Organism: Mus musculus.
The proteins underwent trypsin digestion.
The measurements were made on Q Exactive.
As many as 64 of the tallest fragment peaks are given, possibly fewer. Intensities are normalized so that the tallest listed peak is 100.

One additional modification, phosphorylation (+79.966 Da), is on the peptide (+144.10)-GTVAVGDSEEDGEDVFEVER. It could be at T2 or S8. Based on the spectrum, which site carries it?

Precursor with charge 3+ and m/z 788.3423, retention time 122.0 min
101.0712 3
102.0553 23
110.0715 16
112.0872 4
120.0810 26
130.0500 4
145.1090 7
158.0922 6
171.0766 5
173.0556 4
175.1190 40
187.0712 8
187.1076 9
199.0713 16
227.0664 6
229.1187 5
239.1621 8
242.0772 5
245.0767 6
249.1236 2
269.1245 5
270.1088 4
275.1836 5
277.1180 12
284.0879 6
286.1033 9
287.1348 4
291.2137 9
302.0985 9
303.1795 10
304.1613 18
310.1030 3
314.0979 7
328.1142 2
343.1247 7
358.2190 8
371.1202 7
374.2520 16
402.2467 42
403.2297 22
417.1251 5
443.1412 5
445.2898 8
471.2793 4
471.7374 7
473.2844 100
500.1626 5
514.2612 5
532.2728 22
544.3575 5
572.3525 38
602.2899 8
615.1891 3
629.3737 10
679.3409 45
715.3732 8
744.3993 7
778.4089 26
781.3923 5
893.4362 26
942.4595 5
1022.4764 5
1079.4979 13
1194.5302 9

Site = S8; peptide = (+144.10)-GTVAVGDS(+79.97)EEDGEDVFEVER. Putting the modification on S8 matches b3 at 402.2467, b4 at 473.2844 and b5 at 572.3525; putting it on T2 does not.

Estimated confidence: confident
Identified fragments:
y1 175.1190
y2 304.1613
y3 403.2297
y4 532.2728
y5 679.3409
y6 778.4089
y7 893.4362
y8 1022.4764
y9 1079.4979
y10 1194.5302
b2 303.1795
b3 402.2467
b4 473.2844
b5 572.3525
b6 629.3737
b7 744.3993
y1-NH3 158.0922
y2-NH3 287.1348
y4-H2O 514.2612
b9-H3PO4 942.4595
a2 275.1836
a3 374.2520
a4 445.2898
a5 544.3575
GD internal 173.0556
GE internal 187.0712
ED-H2O internal 227.0664
EV internal 229.1187
ED internal 245.0767
FE-CO internal 249.1236
FE internal 277.1180
EDG-H2O internal 284.0879
EDG internal 302.0985
DGED internal 417.1251
Imm-E 102.0553
Imm-R-NH3 112.0872
Imm-F 120.0810
intact tag 145.1090